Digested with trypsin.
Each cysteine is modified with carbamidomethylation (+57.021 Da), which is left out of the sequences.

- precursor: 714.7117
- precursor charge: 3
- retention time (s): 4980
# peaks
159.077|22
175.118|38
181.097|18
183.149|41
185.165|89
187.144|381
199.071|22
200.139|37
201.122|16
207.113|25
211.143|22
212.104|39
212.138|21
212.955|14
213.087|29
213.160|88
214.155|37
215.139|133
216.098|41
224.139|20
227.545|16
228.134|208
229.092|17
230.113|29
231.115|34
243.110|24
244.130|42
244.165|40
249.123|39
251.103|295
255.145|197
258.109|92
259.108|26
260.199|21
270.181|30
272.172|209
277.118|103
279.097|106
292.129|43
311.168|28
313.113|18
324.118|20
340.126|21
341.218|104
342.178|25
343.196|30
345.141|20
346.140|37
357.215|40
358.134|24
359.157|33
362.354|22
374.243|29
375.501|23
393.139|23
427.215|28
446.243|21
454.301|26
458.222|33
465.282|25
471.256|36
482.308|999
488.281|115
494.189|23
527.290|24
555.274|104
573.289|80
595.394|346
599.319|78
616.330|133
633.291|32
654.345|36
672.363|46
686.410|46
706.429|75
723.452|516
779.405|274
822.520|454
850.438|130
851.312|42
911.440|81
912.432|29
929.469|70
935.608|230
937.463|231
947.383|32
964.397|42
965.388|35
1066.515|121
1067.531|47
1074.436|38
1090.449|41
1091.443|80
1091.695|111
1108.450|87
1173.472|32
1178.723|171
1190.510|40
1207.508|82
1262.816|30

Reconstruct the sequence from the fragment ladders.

Charge 3+ and m/z 714.7117 put the neutral mass of the precursor at 2141.113 Da.

y series | from C-terminus | start H2O + H+ (19.018):
y1 175.118: +156.100 = R
y2 272.172: +97.054 = P
y4 482.308: +210.136 = perhaps L/I + P (order unknown)
y5 595.394: +113.086 = L/I
y6 723.452: +128.058 = Q
y7 822.520: +99.068 = V
y8 935.608: +113.088 = L/I
y(n) 1091.695: +156.087 = perhaps R, or G + V (order unknown)
y(n) 1178.723: +87.028 = S
Difference between MH+ and the last y ion: 963.40 = a gap, not read here

Stepping through the b ions from the N-terminus, beginning from a proton (1.007):
b2 279.097: +278.090 = perhaps D + Y, or F + M, or M + M(+15.99) (order unknown)
b3 393.139: +114.042 = N
b4 494.189: +101.050 = T
b(n) 851.312: +357.123 = a gap, not read here
b(n) 964.397: +113.085 = L/I
b(n) 1108.450: +144.053 = perhaps G + S (order unknown)
b(n) 1207.508: +99.058 = V

Between the cleavages of b 1108.450 and y 1091.695, by the precursor mass: 57.02 = G

What the steps support is <gap 278.090>NT<gap 357.123>LSGVLVQL<gap 210.136>PR; they leave the rest open. Leu and Ile weigh the same, so both are written L.

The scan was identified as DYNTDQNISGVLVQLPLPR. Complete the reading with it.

DY accounts for the 278.090 gap (calc. 278.090).
DQN accounts for the 357.123 gap (calc. 357.128).
PL accounts for the 210.136 gap (calc. 210.137).
The peptide's calculated mass is 2141.112 Da.

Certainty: 99%
Annotated peaks: 175.12 = y1 +R | 272.17 = y2 +P | 482.31 = y4 +PL | 595.39 = y5 +L | 723.45 = y6 +Q | 822.52 = y7 +V | 935.61 = y8 +L | 1091.70 = y10 +GV | 1178.72 = y11 +S | 279.10 = b2 +DY | 393.14 = b3 +N | 494.19 = b4 +T | 851.31 = b7 +DQN | 964.40 = b8 +I | 1108.45 = b10 +SG | 1207.51 = b11 +V | 255.15 = y2-NH3 | 465.28 = y4-NH3 | 706.43 = y6-NH3 | 947.38 = b8-NH3 | 1090.45 = b10-H2O | 1091.44 = b10-NH3 | 1190.51 = b11-NH3 | 251.10 = a2 | 183.15 = internal LP-CO | 185.17 = internal VL-CO | 200.14 = internal NI-CO | 201.12 = internal IS | 211.14 = internal LP | 213.16 = internal VL | 216.10 = internal NT | 228.13 = internal NI | 243.11 = internal QN | 244.13 = internal SGV | 270.18 = internal GVL | 341.22 = internal LVQ | 345.14 = internal TDQ | 357.22 = internal ISGV | 358.13 = internal DQN | 454.30 = internal LVQL | 965.39 = b8+i
Probable second peptide in the scan: TLQTEVQEFESAYQNNLK (3+, m/z 714.68): 215.14 = b2 | 260.20 = y2 | 343.20 = b3 | 374.24 = y3 | 488.28 = y4 | 573.29 = b5 | 672.36 = b6 | 779.41 = y6 | 850.44 = y7 | 929.47 = b8 | 937.46 = y8 | 1066.52 = y9